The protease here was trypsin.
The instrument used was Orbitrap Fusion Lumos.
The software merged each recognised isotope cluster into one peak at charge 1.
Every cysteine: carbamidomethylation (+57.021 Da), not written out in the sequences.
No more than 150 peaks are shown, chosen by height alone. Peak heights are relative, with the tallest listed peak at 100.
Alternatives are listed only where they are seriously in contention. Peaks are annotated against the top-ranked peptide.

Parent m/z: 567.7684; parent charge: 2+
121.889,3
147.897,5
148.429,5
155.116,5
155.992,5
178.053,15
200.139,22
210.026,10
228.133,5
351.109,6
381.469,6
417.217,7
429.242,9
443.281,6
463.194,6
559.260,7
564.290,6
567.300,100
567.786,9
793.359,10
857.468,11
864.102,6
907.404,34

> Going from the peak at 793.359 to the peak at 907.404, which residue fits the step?
The observed gap, 114.045, agrees with the residue mass of asparagine (N), 114.043.

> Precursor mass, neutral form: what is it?
By the relation M = (m/z − 1.00728) × 2, M is 1133.522 Da.

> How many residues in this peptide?
9 residues long.

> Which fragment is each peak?
417.217: y3 +NQR
564.290: y4 +F
793.359: y6 +DN
907.404: y7 +N
228.133: b2 +NL
200.139: a2
559.260: precursor-17^2

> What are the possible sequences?
NLNDNFNQR
Reliability: confident, 99%
Lower-ranked matches: n/a

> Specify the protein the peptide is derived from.
IP16222p1 (CG5792-RD, G4LU74), residues 618 to 626; number of other genes with the same peptide: 2.